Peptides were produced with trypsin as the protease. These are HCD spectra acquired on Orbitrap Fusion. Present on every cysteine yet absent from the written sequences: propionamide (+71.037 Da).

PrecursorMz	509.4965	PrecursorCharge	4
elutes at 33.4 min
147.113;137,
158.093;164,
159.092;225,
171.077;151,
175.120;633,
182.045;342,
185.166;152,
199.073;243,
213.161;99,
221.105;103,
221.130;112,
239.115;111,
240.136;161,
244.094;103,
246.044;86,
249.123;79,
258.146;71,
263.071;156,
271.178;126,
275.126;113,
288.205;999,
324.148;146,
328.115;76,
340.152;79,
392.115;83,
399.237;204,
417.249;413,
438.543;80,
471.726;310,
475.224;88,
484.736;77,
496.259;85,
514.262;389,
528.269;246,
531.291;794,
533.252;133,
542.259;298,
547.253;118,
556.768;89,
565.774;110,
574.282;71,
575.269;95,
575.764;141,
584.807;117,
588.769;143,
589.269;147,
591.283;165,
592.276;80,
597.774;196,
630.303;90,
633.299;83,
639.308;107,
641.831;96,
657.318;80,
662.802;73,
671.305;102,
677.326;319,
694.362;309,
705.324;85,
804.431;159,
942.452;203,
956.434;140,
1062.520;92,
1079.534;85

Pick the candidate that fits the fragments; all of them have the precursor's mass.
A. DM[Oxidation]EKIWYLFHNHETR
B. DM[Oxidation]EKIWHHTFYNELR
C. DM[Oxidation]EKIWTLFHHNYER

Best fit: B
Matched b and y ions: 5 for A, 13 for B and 4 for C.

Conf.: near certain, 99%
Ions assigned: y1 (175.120), y2 (288.205), y3 (417.249), y4 (531.291), y5 (694.362), y8 (1079.534), b2 (263.071), b3 (392.115), b5 (633.299), b7 (956.434), b8^2 (547.253), b9^2 (597.774), b10^2 (671.305), y1-NH3 (158.093), y2-NH3 (271.178), y3-H2O (399.237), y4-NH3 (514.262), y5-NH3 (677.326), b2-CH4SO (199.073), b3-CH4SO (328.115), b9-H2O^2 (588.769), b9-NH3^2 (589.269), b10-NH3^2 (662.802), int. HT-H2O (221.105), int. TF-CO (221.130), int. HT (239.115), int. EK-H2O (240.136), int. NE (244.094), int. TF (249.123), int. EK (258.146), int. HH (275.126), int. WH (324.148), imm(W) (159.092)